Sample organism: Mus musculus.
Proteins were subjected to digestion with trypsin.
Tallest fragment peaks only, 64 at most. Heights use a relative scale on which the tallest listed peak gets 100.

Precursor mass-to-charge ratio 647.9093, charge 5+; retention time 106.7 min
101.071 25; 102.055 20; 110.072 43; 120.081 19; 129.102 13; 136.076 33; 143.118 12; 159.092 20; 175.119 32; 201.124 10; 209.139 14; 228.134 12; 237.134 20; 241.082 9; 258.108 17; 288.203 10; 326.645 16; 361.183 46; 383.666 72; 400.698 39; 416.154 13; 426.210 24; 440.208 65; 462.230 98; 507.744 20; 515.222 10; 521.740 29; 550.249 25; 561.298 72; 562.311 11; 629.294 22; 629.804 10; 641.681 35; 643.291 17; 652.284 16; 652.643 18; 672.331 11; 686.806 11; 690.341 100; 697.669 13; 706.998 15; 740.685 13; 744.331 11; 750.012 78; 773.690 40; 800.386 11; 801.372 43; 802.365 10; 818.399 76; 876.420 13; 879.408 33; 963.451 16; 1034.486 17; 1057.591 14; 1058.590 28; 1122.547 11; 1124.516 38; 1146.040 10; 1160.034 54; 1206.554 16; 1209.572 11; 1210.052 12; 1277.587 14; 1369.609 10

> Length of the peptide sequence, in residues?
Length: 27 residues.

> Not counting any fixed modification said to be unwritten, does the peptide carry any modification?
Modifications to report: none.

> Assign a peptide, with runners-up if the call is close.
* HYDVHNLYGWSQTRPTYEAVQEVTGER [0.99]

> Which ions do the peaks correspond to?
mz,ion
101.071,imm. Q
102.055,imm. E
110.072,imm. H
136.076,imm. Y
159.092,imm. W
175.119,y1
201.124,internal VT
209.139,internal VH-CO
228.134,internal NL
237.134,internal VH
258.108,internal QE
326.645,b5^2+
361.183,y3
383.666,b6^2+
400.698,y7-H2O^2+
416.154,b3
440.208,b7^2+
462.230,y4
515.222,b4
521.740,b8^2+
550.249,b9^2+
561.298,y5
643.291,b10^2+
652.284,b5
652.643,b16^3+
672.331,y6-H2O
686.806,b11^2+
690.341,y6
706.998,b17^3+
750.012,b18^3+
773.690,b19^3+
800.386,y7-H2O
818.399,y7
879.408,b7
1124.516,b18^2+
1160.034,b19^2+
1209.572,b20^2+

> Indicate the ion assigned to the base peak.
The ion y6 accounts for m/z 690.341: the last 6 residues (EVTGER), charge 1+.

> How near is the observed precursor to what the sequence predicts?
With a calculated m/z of 647.9097, the error comes to -0.5 ppm.